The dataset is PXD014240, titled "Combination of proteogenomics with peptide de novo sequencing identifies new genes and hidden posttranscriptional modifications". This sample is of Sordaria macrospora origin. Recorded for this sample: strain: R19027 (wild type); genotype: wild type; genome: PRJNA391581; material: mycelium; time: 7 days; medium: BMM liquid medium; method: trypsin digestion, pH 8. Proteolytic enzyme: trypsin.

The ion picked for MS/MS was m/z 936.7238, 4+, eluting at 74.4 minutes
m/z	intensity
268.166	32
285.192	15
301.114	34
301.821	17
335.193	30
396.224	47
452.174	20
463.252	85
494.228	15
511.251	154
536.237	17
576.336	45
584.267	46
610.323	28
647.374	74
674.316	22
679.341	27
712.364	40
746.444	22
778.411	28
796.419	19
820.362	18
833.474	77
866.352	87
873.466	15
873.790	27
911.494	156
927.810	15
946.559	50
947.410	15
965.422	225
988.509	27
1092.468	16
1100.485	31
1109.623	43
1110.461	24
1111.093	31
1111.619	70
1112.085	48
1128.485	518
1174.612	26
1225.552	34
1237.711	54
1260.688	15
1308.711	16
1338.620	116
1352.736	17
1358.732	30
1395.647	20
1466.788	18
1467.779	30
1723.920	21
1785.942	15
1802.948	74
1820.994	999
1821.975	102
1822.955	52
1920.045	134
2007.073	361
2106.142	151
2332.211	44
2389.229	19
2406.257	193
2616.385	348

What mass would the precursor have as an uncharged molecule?
A neutral mass of 3742.866 Da follows from (m/z − 1.00728) × 4.

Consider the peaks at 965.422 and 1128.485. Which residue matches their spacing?
A gap of 163.063 fits tyrosine (Y), residue mass 163.063.

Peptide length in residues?
The peptide is 36 residues long.

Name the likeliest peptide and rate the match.
1. KDYEGTGDVYPLGQDVSVPGSLNDKYLSVAIGASTK [0.99]

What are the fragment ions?
268.166 is int PLG; 301.114 is int GQD; 335.193 is y3; 396.224 is int PLGQ; 463.252 is y5; 511.251 is int PLGQD; 536.237 is b4; 576.336 is y6; 584.267 is int PGSLND; 610.323 is int PLGQDV; 647.374 is y7; 746.444 is y8; 833.474 is y9; 866.352 is b8; 946.559 is y10; 947.410 is b9-18; 965.422 is b9; 1100.485 is a10; 1109.623 is y11; 1111.093 is y22(2+); 1128.485 is b10; 1237.711 is y12; 1308.711 is y26(2+); 1338.620 is b12; 1352.736 is y13; 1395.647 is b13; 1466.788 is y14; 1467.779 is y14 M+1; 1723.920 is y17; 1820.994 is y18; 1920.045 is y19; 2007.073 is y20; 2106.142 is y21; 2332.211 is y23-17; 2389.229 is y24-17; 2406.257 is y24; 2616.385 is y26